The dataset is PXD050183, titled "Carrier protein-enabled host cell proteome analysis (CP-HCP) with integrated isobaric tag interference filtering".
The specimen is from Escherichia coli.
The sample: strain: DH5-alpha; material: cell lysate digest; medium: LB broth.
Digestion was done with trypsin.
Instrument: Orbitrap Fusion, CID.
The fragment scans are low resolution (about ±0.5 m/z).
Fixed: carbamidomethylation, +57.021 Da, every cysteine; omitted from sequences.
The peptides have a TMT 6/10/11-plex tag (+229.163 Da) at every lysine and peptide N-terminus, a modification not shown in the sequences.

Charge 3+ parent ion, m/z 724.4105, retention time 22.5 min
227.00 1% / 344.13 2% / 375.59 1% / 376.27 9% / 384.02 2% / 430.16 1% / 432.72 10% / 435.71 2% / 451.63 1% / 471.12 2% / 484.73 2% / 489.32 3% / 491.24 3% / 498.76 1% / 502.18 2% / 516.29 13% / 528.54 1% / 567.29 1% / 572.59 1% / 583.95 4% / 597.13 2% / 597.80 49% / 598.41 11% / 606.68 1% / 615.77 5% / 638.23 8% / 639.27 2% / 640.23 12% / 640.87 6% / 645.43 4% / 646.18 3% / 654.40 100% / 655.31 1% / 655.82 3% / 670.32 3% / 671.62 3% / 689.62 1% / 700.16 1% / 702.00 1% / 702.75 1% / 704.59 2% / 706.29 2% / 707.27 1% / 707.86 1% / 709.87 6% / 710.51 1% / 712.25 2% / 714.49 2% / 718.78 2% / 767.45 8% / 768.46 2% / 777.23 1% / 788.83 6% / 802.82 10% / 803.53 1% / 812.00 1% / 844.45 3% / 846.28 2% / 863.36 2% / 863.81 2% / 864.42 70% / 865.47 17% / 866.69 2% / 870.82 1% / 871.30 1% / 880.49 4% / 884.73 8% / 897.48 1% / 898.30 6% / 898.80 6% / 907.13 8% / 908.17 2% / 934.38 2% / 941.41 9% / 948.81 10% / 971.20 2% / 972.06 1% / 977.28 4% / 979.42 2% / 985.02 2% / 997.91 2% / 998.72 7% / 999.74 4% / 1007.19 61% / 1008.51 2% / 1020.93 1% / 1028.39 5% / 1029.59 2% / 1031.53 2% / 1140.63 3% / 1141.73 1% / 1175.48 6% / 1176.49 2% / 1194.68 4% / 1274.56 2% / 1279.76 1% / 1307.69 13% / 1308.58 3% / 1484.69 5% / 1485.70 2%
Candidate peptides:
#1 KNNSEYIPEFDK (99%)
Mods: only the fixed ones | Precursor error: +10.0 ppm | Explained intensity: 50% | Cleavages seen: 6 of 11 | Protein match: Lipid A biosynthesis myristoyltransferase (lpxM, P24205) | Location: 5-16 | Species: Escherichia coli | Residues whose order the peaks leave open: K1-E5, P8-E9
Identified fragments:
y(1): 376.27
y(5)(2+): 432.72
y(6)(2+): 489.32
y(2): 491.24
b(5)(2+): 516.29
b(6)(2+): 597.80
y(3): 638.23
y(3) iso1: 639.27
b(7)-H2O(2+): 645.43
b(7)(2+): 654.40
y(5): 864.42
y(5) iso1: 865.47
b(5): 1031.53
y(7): 1140.63
y(7) iso1: 1141.73
b(6): 1194.68
b(7): 1307.69
b(7) iso1: 1308.58